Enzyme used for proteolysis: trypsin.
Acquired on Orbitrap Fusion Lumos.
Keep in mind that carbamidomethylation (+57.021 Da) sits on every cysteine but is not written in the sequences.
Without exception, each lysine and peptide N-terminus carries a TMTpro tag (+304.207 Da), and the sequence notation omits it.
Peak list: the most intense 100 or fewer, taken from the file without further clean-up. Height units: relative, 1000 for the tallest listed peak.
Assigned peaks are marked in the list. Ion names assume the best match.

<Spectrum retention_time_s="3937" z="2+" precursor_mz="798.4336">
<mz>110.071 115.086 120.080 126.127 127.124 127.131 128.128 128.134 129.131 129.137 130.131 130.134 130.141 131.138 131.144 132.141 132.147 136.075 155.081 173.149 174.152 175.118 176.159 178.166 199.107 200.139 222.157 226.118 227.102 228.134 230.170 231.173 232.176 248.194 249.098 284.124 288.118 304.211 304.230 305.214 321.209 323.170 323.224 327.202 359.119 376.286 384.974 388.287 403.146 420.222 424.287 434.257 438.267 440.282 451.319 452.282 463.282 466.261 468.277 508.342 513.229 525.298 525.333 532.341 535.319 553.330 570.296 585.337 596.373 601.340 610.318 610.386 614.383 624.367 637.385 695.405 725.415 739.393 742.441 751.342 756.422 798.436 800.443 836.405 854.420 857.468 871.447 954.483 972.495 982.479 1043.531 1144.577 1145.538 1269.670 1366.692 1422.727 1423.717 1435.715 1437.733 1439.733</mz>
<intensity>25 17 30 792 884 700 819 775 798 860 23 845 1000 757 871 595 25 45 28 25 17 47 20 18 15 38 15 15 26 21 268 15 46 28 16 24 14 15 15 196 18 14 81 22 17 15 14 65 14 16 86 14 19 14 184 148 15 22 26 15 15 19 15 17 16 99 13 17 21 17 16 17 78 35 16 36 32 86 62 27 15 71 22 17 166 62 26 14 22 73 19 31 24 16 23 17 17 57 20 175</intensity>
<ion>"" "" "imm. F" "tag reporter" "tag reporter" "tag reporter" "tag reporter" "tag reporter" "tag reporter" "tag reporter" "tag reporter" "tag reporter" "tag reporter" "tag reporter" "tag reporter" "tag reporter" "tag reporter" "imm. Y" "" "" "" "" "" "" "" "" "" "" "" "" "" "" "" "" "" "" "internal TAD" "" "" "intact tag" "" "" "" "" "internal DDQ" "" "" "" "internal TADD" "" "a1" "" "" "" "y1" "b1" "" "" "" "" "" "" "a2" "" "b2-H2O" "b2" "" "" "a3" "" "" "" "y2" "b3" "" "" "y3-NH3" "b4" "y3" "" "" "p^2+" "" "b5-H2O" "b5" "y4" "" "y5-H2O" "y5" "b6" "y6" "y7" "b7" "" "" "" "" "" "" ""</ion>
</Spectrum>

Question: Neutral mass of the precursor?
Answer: Evaluating 2 × (m/z − 1.00728) gives 1594.853 Da.

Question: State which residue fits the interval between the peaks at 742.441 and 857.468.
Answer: The gap amounts to 115.027; the matching residue is aspartate (D) at residue mass 115.027.

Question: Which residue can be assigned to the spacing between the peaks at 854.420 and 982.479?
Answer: Spacing 128.059 -> glutamine (Q), residue mass 128.059.

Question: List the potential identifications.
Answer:
1. FTADDQYK - 0.99

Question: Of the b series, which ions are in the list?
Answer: b1, b2, b3, b4, b5, b6 and b7.

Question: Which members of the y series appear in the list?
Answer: y1, y2, y3, y4, y5, y6 and y7.

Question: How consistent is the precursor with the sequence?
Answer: theoretical_mz=798.4317; error=+2.4 ppm.